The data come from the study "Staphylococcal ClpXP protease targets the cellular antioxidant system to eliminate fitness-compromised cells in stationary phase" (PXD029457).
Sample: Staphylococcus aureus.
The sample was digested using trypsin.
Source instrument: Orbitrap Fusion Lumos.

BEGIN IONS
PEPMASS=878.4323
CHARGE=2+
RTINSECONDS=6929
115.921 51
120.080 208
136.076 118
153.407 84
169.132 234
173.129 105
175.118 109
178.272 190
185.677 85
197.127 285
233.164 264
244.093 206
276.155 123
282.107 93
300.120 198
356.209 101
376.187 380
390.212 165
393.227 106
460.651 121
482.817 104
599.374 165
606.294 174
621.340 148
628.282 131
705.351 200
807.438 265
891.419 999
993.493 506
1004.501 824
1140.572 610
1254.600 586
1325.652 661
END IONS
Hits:
1. ETSIANFDASVEVAFR - 99%
Elemental formula: C77H118N20O27
Error: +1.4 ppm
Intensity explained: 40%
Bond coverage: 8 of 15
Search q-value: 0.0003
Protein: Large ribosomal subunit protein uL1 (rplA, P66091)
Protein's organism: Staphylococcus aureus
Measured neutral mass: 1754.850 Da
Stretches of unproven order: E1-I4, D8-A9, S10-V11, E12-V13, A14-F15
Ion assignments: F immonium (120.080) | y1 (175.118) | b3-H2O (300.120) | y3 (393.227) | y5 (621.340) | y7 (807.438) | y9 (993.493) | y10 (1140.572) | y11 (1254.600) | y12 (1325.652)